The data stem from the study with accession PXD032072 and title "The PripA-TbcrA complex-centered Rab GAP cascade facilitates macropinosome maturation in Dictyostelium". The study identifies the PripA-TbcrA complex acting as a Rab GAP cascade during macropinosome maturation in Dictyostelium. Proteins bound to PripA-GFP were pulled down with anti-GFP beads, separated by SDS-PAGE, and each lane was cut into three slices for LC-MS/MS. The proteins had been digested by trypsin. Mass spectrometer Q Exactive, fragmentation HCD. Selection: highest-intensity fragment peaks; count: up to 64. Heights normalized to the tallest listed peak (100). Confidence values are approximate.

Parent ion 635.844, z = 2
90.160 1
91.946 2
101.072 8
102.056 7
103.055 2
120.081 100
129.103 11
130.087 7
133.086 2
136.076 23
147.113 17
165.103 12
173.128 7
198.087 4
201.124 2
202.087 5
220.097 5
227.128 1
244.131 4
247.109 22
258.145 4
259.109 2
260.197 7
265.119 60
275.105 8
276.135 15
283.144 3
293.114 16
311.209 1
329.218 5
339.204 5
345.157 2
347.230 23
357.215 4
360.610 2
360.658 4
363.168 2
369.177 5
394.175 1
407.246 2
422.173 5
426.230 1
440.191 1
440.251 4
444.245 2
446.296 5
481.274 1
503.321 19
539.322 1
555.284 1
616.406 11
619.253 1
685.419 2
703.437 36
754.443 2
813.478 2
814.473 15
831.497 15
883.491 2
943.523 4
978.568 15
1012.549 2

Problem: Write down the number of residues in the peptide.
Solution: Number of residues: 11.

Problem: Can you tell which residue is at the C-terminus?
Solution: K = lysine.

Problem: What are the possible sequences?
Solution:
1) EYFQSLGVSIK (99%)

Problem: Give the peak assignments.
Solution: 101.072: Q immonium | 102.056: a(1) | 120.081: F immonium | 129.103: y(1)-H2O | 130.087: y(1)-NH3 | 136.076: Y immonium | 147.113: y(1) | 173.128: internal SL-CO | 201.124: internal SL | 244.131: internal GVS | 258.145: internal SLG | 260.197: y(2) | 265.119: a(2) | 275.105: b(2)-H2O | 276.135: internal FQ | 293.114: b(2) | 329.218: y(3)-H2O | 345.157: internal FQS-H2O | 347.230: y(3) | 357.215: internal SLGV | 363.168: internal FQS | 407.246: y(8)-H2O^2+ | 422.173: b(3)-H2O | 446.296: y(4) | 481.274: y(9)-NH3^2+ | 503.321: y(5) | 616.406: y(6) | 703.437: y(7) | 813.478: y(8)-H2O | 814.473: y(8)-NH3 | 831.497: y(8) | 978.568: y(9)

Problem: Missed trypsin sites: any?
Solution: It has none.